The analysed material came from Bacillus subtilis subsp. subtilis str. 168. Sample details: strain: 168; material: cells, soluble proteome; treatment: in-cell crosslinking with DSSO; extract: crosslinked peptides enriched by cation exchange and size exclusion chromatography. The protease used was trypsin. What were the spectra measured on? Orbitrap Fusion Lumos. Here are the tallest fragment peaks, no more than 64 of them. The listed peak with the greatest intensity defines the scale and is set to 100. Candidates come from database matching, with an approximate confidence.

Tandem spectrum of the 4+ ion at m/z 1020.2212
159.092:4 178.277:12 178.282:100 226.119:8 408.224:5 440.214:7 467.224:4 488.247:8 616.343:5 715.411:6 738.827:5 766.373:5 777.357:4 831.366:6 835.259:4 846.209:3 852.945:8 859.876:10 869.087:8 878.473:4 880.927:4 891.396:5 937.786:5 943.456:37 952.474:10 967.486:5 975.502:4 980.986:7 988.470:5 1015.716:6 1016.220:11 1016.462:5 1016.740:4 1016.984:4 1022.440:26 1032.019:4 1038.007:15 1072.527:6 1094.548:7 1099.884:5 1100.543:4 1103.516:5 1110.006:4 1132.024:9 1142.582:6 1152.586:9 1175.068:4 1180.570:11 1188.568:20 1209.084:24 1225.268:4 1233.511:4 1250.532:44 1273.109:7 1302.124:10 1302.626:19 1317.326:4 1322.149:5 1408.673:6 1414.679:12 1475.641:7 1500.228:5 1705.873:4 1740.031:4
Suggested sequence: SLEHFYNMPMPQWGGDLNSLNFDEITYYVKPSER (confidence 0.99)
PTMs: none
Formula: C185H265N45O56S2
Mass error: -3.8 ppm
Cleavages seen: 17 of 33
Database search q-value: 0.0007
Protein match: Iron-sulfur cluster assembly protein SufB (sufB, O32162)
Precursor neutral mass: 4076.856 Da
Peaks accounted for:
159.092 4 immonium W
178.277 12 ?
178.282 100 ?
226.119 8 internal PQ
408.224 5 ?
440.214 7 ?
467.224 4 b4
488.247 8 y4
616.343 5 y5
715.411 6 y6
738.827 5 ?
766.373 5 ?
777.357 4 b6
831.366 6 b13²⁺
835.259 4 ?
846.209 3 ?
852.945 8 ?
859.876 10 b14²⁺
869.087 8 ?
878.473 4 y7
880.927 4 y14²⁺
891.396 5 b7
937.786 5 ?
943.456 37 y24³⁺
952.474 10 ?
967.486 5 ?
975.502 4 ?
980.986 7 y16²⁺
988.470 5 ?
1015.716 6 prec-H2O⁴⁺
1016.220 11 ?
1016.462 5 ?
1016.740 4 ?
1016.984 4 ?
1022.440 26 b8
1032.019 4 ?
1038.007 15 y17²⁺
1072.527 6 ?
1094.548 7 y18²⁺
1099.884 5 ?
1100.543 4 ?
1103.516 5 ?
1110.006 4 ?
1132.024 9 ?
1142.582 6 y9
1152.586 9 ?
1175.068 4 ?
1180.570 11 y20²⁺
1188.568 20 ?
1209.084 24 y21²⁺
1225.268 4 ?
1233.511 4 b10-NH3
1250.532 44 b10
1273.109 7 ?
1302.124 10 y22²⁺
1302.626 19 y22²⁺ M+1
1317.326 4 ?
1322.149 5 ?
1408.673 6 ?
1414.679 12 y24²⁺
1475.641 7 b12
1500.228 5 ?
1705.873 4 ?
1740.031 4 ?